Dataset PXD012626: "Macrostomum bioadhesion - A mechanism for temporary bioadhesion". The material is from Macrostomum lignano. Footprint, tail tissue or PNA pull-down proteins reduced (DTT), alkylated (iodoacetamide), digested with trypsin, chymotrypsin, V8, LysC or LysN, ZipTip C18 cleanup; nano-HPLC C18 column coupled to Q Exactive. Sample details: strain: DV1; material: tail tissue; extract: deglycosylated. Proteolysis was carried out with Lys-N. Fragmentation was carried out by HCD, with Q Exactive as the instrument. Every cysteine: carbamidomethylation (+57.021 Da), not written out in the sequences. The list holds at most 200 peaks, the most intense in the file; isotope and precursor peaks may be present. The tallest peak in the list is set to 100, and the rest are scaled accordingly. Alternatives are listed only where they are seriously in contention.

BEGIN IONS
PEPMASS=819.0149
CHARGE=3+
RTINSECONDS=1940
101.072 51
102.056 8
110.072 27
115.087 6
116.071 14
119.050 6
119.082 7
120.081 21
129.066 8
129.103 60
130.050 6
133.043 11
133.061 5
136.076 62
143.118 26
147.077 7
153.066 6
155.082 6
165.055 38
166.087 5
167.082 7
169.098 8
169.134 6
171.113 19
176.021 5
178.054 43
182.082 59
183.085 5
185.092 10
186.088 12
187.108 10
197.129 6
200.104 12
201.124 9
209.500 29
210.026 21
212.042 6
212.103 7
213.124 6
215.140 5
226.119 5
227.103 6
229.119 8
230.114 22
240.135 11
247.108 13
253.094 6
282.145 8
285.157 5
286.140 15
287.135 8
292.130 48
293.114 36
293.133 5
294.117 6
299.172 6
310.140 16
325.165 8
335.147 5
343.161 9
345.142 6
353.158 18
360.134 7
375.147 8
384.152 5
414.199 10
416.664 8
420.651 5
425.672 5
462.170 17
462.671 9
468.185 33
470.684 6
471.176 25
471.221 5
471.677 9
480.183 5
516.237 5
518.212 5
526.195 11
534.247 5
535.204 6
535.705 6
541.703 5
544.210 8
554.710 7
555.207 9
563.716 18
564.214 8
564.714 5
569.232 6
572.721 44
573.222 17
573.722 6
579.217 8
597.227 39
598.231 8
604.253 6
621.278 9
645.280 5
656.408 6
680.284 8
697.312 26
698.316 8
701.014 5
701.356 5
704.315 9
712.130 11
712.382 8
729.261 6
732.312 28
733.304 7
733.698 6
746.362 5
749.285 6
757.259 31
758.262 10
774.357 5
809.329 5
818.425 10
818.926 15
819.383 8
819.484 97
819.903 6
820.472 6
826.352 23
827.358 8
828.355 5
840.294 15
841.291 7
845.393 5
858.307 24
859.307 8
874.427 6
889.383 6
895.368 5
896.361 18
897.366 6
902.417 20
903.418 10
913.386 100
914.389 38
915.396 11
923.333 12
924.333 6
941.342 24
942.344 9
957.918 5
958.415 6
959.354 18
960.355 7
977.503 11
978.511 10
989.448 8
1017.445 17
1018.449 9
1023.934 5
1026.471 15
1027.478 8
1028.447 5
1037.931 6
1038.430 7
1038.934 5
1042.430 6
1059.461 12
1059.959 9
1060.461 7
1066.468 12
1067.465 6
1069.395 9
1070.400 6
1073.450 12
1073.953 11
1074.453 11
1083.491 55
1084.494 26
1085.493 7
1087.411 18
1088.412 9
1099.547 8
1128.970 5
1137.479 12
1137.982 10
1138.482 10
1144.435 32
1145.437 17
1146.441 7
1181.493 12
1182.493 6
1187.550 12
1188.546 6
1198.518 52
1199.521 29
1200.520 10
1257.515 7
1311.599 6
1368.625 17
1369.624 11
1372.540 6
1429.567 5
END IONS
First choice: AGSHDECTTQGLDGLSERCAQY
Assignment confidence: 0.99
Chemical formula: C97H151N31O40S2
Monoisotopic mass: 2454.0176 Da
Precursor mass error: +2.1 ppm
Intensity explained: 64%
Backbone bonds with an ion: 19 of 21
Protein match: Fructose-bisphosphate aldolase (A0A1I8GQU2)
Position in protein: 117-138
Protein's organism: Macrostomum lignano
Specificity: one end was not made by the enzyme
Order not fixed by the main ion series: A1-G2, S3-H4
Peaks accounted for:
  101.072 a2
  102.056 Imm-E
  110.072 Imm-H
  129.066 b2
  133.043 Imm-C(cam)
  136.076 Imm-Y
  143.118 internal GL-CO
  171.113 internal GL
  182.082 y1
  183.085 y1 13C
  186.088 internal QG
  200.104 internal AQ
  201.124 internal LS
  212.103 internal TQ-H2O
  229.119 internal LD
  230.114 internal TQ
  253.094 internal HD
  286.140 internal GLD
  287.135 internal TQG
  292.130 y2-H2O
  293.114 y2-NH3
  293.133 y2-H2O 13C
  294.117 y2-NH3 13C
  299.172 internal QGL
  310.140 y2
  325.165 a4
  335.147 b4-H2O
  343.161 internal GLDG
  353.158 b4
  360.134 internal CAQ
  414.199 internal QGLD
  420.651 b8-H2O 2+
  468.185 b5
  471.176 b9-H2O 2+
  471.677 b9-H2O 2+ 13C
  480.183 b9 2+
  516.237 internal RCAQ
  535.204 b10-H2O 2+
  535.705 b10-H2O 2+ 13C
  544.210 b10 2+
  563.716 b11-H2O 2+
  564.214 b11-H2O 2+ 13C
  564.714 b11-H2O 2+ 13C2
  569.232 a6
  572.721 b11 2+
  573.222 b11 2+ 13C
  573.722 b11 2+ 13C2
  579.217 b6-H2O
  597.227 b6
  598.231 b6 13C
  680.284 y5-NH3
  697.312 y5
  698.316 y5 13C
  729.261 a7
  757.259 b7
  758.262 b7 13C
  809.329 y6-NH3
  826.352 y6
  827.358 y6 13C
  828.355 y6 13C2
  840.294 b8-H2O
  841.291 b8-H2O 13C
  858.307 b8
  859.307 b8 13C
  895.368 y7-H2O
  896.361 y7-NH3
  897.366 y7-NH3 13C
  913.386 y7
  914.389 y7 13C
  915.396 y7 13C2
  941.342 b9-H2O
  942.344 b9-H2O 13C
  957.918 b18 2+
  958.415 b18 2+ 13C
  959.354 b9
  960.355 b9 13C
  1026.471 y8
  1027.478 y8 13C
  1037.931 b19 2+
  1038.430 b19 2+ 13C
  1038.934 b19 2+ 13C2
  1066.468 y9-NH3
  1067.465 y9-NH3 13C
  1069.395 b10-H2O
  1070.400 b10-H2O 13C
  1073.450 b20 2+
  1073.953 b20 2+ 13C
  1074.453 b20 2+ 13C2
  1083.491 y9
  1084.494 y9 13C
  1085.493 y9 13C2
  1087.411 b10
  1088.412 b10 13C
  1128.970 b21-NH3 2+
  1137.479 b21 2+
  1137.982 b21 2+ 13C
  1138.482 b21 2+ 13C2
  1144.435 b11
  1145.437 b11 13C
  1146.441 b11 13C2
  1181.493 y10-NH3
  1182.493 y10-NH3 13C
  1198.518 y10
  1199.521 y10 13C
  1200.520 y10 13C2
  1257.515 b12
  1311.599 y11
  1368.625 y12
  1369.624 y12 13C
  1372.540 b13
  1429.567 b14